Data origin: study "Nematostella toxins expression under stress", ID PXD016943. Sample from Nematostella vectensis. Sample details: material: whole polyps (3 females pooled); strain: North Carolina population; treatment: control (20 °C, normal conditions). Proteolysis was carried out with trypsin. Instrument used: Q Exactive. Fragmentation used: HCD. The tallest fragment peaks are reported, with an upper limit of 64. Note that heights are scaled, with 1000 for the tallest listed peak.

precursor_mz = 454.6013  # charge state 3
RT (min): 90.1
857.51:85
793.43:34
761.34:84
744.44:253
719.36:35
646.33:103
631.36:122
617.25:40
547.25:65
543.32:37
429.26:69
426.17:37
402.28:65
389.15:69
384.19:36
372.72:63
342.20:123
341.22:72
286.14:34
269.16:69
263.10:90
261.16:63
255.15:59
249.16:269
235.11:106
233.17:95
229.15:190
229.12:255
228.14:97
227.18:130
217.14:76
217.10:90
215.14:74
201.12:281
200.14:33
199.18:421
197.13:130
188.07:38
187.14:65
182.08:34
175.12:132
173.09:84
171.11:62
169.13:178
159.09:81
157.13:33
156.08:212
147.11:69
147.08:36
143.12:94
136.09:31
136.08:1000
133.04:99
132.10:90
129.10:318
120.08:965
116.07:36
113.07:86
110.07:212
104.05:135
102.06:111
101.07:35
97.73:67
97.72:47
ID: YLDLILNDKVR
Reliability: very strong, 99%
PTMs: none
Share of listed intensity explained: 28%
Backbone bonds with an ion: 6 of 10
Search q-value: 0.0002
From protein: Lysine--tRNA ligase (NEMVEDRAFT_v1g228574, A7RR97)
Order not fixed by the main ion series: Y1-L2, D3-L4, N7-D8, K9-V10
Ions assigned:
mz,ion
136.08,Imm-Y
249.16,a2
744.44,y6
175.12,y1
342.20,internal-LDL
631.36,y5
857.51,y7
341.22,internal-ILN
429.26,y7^2+
402.28,y3
372.72,y6^2+
543.32,y9^2+